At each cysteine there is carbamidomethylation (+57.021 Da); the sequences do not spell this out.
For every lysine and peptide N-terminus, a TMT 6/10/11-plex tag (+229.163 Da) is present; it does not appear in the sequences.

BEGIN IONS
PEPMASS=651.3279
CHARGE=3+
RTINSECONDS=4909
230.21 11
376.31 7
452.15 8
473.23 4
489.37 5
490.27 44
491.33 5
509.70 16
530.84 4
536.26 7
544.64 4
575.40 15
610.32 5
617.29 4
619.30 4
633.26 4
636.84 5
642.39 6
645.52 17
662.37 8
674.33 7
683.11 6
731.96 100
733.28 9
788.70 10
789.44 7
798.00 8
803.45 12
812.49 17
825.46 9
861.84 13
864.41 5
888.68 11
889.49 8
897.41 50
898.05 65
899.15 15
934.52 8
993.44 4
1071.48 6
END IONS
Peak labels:
  376.31 y1
  473.23 y2-NH3
  489.37 b2
  490.27 y2
  491.33 y2 M+1
  575.40 y8++
  610.32 b8++
  617.29 b3
  636.84 b9-H2O++
  662.37 y4
  731.96 b11++
  733.28 y5
  788.70 b12++
  803.45 b5
  812.49 y12++
  864.41 y6
  993.44 y7
  1071.48 b7-NH3
Candidates, best first: {"VCQGEREMAGDNK": "99%"}
Mods: only the fixed ones
Theoretical neutral mass: 1950.9657 Da
Precursor error: -2.0 ppm
Explained intensity: 48%
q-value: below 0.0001
Protein: Stress-70 protein, mitochondrial (Hspa9, P48721)
Taxon: Rattus norvegicus
Observed mass: 1950.962 Da
Stretches of unproven order: G4-E5, G10-D11

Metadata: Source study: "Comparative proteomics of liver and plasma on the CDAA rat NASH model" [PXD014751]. Organism: Rattus norvegicus. Protein cleavage by trypsin. Run on Orbitrap Fusion Lumos, fragmented with CID. Low-resolution MS/MS; allow 0.5 m/z on fragment masses.